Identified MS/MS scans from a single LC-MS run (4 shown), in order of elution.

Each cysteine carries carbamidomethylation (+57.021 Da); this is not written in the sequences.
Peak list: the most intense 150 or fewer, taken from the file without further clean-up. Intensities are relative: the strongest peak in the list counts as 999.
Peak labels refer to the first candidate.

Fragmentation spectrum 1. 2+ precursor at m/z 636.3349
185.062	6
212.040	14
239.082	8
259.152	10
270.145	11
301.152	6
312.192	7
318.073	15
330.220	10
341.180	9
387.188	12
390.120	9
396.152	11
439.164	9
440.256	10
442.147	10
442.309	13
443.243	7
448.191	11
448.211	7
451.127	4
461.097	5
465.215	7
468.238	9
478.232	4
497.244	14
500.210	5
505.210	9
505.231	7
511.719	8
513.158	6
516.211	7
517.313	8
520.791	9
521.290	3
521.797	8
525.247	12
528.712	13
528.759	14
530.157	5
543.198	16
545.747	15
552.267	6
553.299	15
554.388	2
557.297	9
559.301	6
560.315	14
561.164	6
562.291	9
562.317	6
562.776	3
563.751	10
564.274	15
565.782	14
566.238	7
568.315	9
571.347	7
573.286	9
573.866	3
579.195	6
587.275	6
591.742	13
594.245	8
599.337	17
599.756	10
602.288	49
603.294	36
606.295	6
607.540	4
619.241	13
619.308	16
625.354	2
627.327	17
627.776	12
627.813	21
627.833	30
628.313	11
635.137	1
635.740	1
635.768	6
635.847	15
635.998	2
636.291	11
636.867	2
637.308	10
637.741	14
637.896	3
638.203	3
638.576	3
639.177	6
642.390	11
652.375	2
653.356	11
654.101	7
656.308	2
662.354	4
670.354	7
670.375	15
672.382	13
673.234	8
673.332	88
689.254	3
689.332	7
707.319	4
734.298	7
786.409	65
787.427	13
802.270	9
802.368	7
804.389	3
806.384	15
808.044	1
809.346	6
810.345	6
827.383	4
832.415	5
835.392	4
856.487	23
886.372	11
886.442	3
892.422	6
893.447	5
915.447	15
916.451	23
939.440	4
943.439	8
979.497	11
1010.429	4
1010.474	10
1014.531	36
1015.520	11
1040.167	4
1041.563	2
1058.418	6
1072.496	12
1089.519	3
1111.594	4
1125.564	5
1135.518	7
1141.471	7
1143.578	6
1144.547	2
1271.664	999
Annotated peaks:
448.21 y4
505.23 y5
602.29 y6
673.33 y7
786.41 y8
915.45 y9
1014.53 y10
1143.58 y11
599.34 b5
670.38 b6
656.31 y7-NH3
1125.56 y11-H2O
468.24 b4-H2O
652.38 b6-H2O
653.36 b6-NH3
571.35 a5
627.33 p-H2O^2
627.81 p-NH3^2
1271.66 p
603.29 y6 M+1
628.31 p-NH3^2 M+1
Peptide call: KEVELAPGASDR [fairly confident, 90%]
PTMs: none | Elemental formula: C53H90N16O20 | Cleavages seen: 8 of 11 | Neutral mass: 1270.655 Da

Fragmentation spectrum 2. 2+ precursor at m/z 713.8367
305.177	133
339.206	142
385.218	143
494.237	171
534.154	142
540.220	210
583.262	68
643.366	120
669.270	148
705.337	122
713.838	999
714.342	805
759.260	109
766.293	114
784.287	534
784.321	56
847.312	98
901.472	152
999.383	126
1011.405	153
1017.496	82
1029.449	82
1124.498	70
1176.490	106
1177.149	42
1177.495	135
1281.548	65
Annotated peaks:
305.18 y3
643.37 y6
540.22 b4
669.27 b5
784.29 b6
766.29 b6-H2O
1176.49 b10-NH3
1177.50 b10-NH3 M+1
Peptide call: HLCEEDPQLASK [fairly confident, 90%]
PTMs: only the fixed ones | Elemental formula: C59H95N17O22S | Cleavages seen: 4 of 11 | Neutral mass: 1425.659 Da

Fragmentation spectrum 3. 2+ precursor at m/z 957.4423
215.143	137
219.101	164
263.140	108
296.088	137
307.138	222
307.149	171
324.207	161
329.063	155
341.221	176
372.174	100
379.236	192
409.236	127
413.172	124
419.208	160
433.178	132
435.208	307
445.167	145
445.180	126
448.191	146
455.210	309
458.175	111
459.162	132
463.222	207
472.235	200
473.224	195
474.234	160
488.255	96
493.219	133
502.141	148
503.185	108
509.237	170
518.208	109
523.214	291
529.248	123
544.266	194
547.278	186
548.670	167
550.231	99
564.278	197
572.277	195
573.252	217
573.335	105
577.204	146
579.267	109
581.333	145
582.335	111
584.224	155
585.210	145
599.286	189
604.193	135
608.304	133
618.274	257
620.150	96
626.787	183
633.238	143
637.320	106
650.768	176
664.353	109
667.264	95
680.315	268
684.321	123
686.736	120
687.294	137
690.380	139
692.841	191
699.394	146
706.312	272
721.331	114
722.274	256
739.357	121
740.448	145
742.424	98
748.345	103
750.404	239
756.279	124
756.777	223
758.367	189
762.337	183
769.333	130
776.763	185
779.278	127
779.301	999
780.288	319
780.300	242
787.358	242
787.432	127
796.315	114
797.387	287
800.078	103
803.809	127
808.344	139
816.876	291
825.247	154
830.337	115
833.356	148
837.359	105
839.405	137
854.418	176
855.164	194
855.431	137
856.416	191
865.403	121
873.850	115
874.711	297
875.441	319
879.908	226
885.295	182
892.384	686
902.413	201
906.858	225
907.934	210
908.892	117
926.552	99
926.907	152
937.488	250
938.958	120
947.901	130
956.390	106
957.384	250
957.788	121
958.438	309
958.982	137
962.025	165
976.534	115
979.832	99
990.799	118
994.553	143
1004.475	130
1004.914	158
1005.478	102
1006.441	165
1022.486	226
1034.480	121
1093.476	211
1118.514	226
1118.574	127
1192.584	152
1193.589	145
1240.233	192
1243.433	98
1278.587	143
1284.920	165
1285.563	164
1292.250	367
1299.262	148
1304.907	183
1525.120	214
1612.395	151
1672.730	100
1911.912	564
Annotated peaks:
307.14 y2
435.21 y4
550.23 y5
722.27 y7
779.30 y8
892.38 y9
1278.59 y12
721.33 y13^2
372.17 b3
473.22 b4
796.32 b6
1022.49 b8
1192.58 b10
455.21 b4-H2O
618.27 b5-H2O
1004.48 b8-H2O
215.14 a2
780.30 y8 M+1
1005.48 b8-H2O M+1
1193.59 b10 M+1
Peptide call: EIETYCLLIGGDDGACK [fairly confident, 90%]
PTMs: only the fixed ones | Elemental formula: C80H128N20O30S2 | Cleavages seen: 10 of 16 | Neutral mass: 1912.870 Da

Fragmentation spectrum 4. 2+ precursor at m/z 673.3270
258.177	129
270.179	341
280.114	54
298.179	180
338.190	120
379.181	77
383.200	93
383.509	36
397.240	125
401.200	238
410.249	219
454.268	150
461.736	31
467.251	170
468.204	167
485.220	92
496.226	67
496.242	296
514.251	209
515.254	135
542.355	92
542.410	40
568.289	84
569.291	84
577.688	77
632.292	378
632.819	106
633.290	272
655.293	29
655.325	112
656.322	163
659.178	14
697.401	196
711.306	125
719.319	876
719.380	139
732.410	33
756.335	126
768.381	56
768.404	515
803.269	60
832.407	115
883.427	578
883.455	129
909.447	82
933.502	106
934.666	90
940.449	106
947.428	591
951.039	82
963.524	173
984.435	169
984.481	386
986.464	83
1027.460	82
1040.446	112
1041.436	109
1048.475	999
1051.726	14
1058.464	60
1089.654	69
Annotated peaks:
338.19 y2
485.22 y3
632.29 y4
719.32 y5
832.41 y6
947.43 y7
1048.48 y8
298.18 b3
514.25 b5
568.29 y4-CH4SO
655.33 y5-CH4SO
768.40 y6-CH4SO
984.48 y8-CH4SO
496.24 b5-H2O
270.18 a3
515.25 b5 M+1
633.29 y4 M+1
Peptide call: [Acetyl]-AALTDLSFM[Oxidation]YR [confident, 99%]
PTMs: acetylation on the N-terminus and oxidation on M9 | Elemental formula: C60H92N14O19S | Cleavages seen: 7 of 10 | Neutral mass: 1344.639 Da

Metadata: enzyme=trypsin. Instrument of acquisition: Q Exactive.